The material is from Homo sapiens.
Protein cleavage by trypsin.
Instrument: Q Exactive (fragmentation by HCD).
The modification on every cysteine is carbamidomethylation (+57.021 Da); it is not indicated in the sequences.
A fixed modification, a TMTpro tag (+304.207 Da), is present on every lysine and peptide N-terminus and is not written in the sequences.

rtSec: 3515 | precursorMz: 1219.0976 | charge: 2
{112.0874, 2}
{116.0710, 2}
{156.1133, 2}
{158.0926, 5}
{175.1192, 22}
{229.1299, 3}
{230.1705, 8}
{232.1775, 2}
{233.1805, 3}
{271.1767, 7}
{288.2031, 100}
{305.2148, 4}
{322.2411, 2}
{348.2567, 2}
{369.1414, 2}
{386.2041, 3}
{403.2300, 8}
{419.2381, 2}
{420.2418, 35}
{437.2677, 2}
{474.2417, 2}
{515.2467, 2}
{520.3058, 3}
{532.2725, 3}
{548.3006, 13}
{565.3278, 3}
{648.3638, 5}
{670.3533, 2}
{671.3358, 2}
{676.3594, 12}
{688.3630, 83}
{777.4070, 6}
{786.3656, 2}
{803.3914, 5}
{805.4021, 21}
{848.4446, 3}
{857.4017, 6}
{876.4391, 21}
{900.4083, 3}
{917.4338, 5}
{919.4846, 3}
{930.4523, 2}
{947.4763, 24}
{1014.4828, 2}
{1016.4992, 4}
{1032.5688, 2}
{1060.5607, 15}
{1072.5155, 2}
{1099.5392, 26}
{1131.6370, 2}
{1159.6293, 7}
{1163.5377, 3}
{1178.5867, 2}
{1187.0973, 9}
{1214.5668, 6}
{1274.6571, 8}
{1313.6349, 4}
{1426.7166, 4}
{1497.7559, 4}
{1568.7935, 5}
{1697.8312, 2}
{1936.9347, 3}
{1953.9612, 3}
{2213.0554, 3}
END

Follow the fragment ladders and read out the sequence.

The neutral mass of the precursor (m/z 1219.0976, 2+) is 2436.181 Da.

y series, reading in from the C-terminus, initial value water plus a proton (19.018):
y1 175.1192: +156.1014 = R
y2 288.2031: +113.0839 = L/I
y3 403.2300: +115.0269 = D
y4 532.2725: +129.0425 = E
y? 688.3630: +156.0905 = tentatively R, or G + V, order unknown
y? 803.3914: +115.0284 = D
y? 917.4338: +114.0424 = N
y? 1016.4992: +99.0654 = V
y? 1163.5377: +147.0385 = M(+15.99)
Beyond the last y ion, up to the whole peptide (MH+): 1273.65 = residues not identified by this step

Stepping through the b ions from the N-terminus, beginning from a proton (1.007):
b1 420.2418: +419.2345 = D with the terminal +304.21
b2 548.3006: +128.0588 = Q
b3 676.3594: +128.0588 = Q
b4 805.4021: +129.0427 = E
b5 876.4391: +71.0370 = A
b6 947.4763: +71.0372 = A
b7 1060.5607: +113.0844 = L/I
b8 1159.6293: +99.0686 = V
b9 1274.6571: +115.0278 = D

Combined: DQQEAALVDM[Oxidation]VND(156.0905 Da)EDLR. These steps give only the mass of each gap. Any L could be I.

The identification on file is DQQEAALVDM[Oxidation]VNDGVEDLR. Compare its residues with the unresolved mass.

GV weighs 156.090, for the gap of 156.0905.
Its calculated mass is 2436.176 Da, and the precursor gives 2436.181.

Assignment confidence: near certain
Ion assignments: 175.1192 (y1) | 288.2031 (y2) | 403.2300 (y3) | 532.2725 (y4) | 688.3630 (y6) | 803.3914 (y7) | 917.4338 (y8) | 1016.4992 (y9) | 1163.5377 (y10) | 420.2418 (b1) | 548.3006 (b2) | 676.3594 (b3) | 805.4021 (b4) | 876.4391 (b5) | 947.4763 (b6) | 1060.5607 (b7) | 1159.6293 (b8) | 1274.6571 (b9) | 158.0926 (y1-NH3) | 271.1767 (y2-NH3) | 386.2041 (y3-NH3) | 515.2467 (y4-NH3) | 670.3533 (y6-H2O) | 671.3358 (y6-NH3) | 786.3656 (y7-NH3) | 900.4083 (y8-NH3) | 1099.5392 (y10-CH4SO) | 1214.5668 (y11-CH4SO) | 1313.6349 (y12-CH4SO) | 1426.7166 (y13-CH4SO) | 1497.7559 (y14-CH4SO) | 1568.7935 (y15-CH4SO) | 1697.8312 (y16-CH4SO) | 1953.9612 (y18-CH4SO) | 930.4523 (b6-NH3) | 520.3058 (a2) | 648.3638 (a3) | 777.4070 (a4) | 848.4446 (a5) | 919.4846 (a6) | 1032.5688 (a7) | 1131.6370 (a8) | 1187.0973 (precursor-CH4SO^2+) | 112.0874 (R-NH3 immonium) | 305.2148 (cleaved tag)